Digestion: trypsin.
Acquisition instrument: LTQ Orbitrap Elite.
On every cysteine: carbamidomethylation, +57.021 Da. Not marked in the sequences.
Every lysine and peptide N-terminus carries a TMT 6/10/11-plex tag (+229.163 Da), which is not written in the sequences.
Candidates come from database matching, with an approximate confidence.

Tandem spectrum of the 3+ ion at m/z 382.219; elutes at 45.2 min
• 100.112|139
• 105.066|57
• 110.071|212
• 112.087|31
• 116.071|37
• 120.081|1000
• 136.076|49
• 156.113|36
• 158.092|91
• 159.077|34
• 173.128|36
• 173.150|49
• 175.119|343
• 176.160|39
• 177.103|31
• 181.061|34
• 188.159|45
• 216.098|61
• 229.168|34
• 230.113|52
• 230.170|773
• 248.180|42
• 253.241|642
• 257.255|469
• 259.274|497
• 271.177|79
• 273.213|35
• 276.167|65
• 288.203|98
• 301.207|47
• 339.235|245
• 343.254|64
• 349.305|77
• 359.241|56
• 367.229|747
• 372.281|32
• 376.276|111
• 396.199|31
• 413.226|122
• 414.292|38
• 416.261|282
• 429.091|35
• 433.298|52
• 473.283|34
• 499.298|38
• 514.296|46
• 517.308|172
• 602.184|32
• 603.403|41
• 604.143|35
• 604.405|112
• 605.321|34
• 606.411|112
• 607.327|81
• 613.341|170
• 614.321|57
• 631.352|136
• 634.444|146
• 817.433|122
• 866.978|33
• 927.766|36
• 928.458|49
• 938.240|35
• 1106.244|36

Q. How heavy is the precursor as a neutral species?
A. Result 1143.635 Da; calc: (m/z − 1.00728) × 3.

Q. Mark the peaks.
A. 175.12 y1, 288.20 y2, 359.24 y3, 416.26 y4, 517.31 y5, 631.35 y6, 367.23 b1, 514.30 b2, 158.09 y1-NH3, 271.18 y2-NH3, 499.30 y5-H2O, 613.34 y6-H2O, 614.32 y6-NH3, 339.24 a1, 159.08 int. TG, 216.10 int. NT, 230.11 int. TGA, 110.07 immonium H, 112.09 immonium R-NH3, 120.08 immonium F, 230.17 cleaved tag

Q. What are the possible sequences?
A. HFNTGAIR, probability 99%